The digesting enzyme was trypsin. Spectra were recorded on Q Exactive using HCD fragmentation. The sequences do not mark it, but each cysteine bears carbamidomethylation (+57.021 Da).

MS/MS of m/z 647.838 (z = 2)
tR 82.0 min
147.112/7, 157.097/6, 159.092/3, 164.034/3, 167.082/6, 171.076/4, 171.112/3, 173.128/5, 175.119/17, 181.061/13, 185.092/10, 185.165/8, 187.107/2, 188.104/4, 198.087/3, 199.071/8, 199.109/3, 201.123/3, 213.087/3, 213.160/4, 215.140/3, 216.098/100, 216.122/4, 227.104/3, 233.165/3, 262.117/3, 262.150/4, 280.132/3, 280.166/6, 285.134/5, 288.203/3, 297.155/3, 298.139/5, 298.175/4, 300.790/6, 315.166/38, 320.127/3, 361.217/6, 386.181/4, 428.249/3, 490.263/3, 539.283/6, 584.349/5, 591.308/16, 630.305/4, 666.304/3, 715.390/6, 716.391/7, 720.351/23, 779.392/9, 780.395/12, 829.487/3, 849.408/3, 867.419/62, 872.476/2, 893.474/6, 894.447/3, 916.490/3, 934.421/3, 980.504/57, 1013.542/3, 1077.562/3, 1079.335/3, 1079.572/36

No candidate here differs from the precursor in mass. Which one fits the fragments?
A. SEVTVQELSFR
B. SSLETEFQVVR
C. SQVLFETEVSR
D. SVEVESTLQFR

C

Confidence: 0.99
Fragment ions: 175.119 -> y1; 185.165 -> internal VL-CO; 187.107 -> internal VS; 188.104 -> a2; 198.087 -> b2-H2O; 199.071 -> b2-NH3; 213.160 -> internal VL; 216.098 -> b2; 262.150 -> y2; 297.155 -> b3-H2O; 298.139 -> b3-NH3; 315.166 -> b3; 361.217 -> y3; 428.249 -> b4; 490.263 -> y4; 591.308 -> y5; 720.351 -> y6; 849.408 -> y7-H2O; 867.419 -> y7; 980.504 -> y8; 1079.572 -> y9